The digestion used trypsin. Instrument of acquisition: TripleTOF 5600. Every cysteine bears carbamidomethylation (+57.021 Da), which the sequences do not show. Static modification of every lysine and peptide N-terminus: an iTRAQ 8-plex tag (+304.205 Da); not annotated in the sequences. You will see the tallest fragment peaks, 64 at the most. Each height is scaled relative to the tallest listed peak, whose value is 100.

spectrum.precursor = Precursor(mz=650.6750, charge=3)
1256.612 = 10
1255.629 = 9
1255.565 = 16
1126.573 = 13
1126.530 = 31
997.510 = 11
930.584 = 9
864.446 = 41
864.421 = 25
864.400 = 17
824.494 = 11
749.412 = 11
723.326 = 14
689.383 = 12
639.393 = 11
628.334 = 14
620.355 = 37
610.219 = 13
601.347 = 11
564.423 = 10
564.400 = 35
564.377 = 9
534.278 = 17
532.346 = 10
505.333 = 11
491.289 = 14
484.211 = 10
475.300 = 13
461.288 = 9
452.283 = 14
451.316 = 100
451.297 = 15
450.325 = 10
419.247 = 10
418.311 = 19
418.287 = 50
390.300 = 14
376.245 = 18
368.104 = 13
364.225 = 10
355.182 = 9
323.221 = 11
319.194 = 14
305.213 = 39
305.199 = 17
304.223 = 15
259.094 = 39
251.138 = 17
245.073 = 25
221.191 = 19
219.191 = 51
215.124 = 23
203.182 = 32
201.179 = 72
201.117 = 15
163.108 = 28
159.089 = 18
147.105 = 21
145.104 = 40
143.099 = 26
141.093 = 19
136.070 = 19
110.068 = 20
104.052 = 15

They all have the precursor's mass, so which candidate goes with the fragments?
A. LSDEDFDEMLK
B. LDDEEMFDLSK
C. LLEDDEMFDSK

Answer: A, LSDEDFDEMLK. Match counts for b and y ions: 9 for A, 1 for B and 1 for C.

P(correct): 0.99
Identified fragments: 104.052 is Imm-M; 305.213 is cleaved tag; 390.300 is a1; 451.316 is y1; 505.333 is b2; 564.400 is y2; 620.355 is b3; 749.412 is b4; 824.494 is y4; 864.421 is b5; 1126.530 is b7; 1255.565 is b8